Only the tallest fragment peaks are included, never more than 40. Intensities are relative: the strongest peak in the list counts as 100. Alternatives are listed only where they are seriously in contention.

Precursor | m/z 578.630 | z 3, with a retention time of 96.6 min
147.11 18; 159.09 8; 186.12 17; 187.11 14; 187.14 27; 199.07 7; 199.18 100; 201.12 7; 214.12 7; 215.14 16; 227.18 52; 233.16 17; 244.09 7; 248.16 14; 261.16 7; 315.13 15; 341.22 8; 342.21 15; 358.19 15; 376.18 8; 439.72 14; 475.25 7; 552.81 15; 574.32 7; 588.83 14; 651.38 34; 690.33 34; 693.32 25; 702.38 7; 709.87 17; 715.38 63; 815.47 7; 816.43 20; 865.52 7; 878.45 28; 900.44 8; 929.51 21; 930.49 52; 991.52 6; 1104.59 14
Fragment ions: 147.11 [y1], 693.32 [y7], 878.45 [y8], 439.72 [y8^2], 991.52 [y9], 1104.59 [y10], 552.81 [y10^2], 709.87 [y13^2], 199.07 [b2-H2O]
Best candidate: ESVNEALIK[+57.0215]ASEGAMK
Estimated probability: 40%
Alternative assignments: n/a

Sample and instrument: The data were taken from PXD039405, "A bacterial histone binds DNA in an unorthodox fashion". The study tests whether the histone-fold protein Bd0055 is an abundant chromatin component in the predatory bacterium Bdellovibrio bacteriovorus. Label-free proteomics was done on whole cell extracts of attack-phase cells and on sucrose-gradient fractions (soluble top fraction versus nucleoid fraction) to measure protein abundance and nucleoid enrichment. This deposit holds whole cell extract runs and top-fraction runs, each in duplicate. Experimental condition: organism: Bdellovibrio bacteriovorus; material: cells; extract: whole cell extract; method: Q Exactive, HCD, 120 min gradient. Protein digestion was performed with trypsin. The technique used to fragment the peptides was HCD.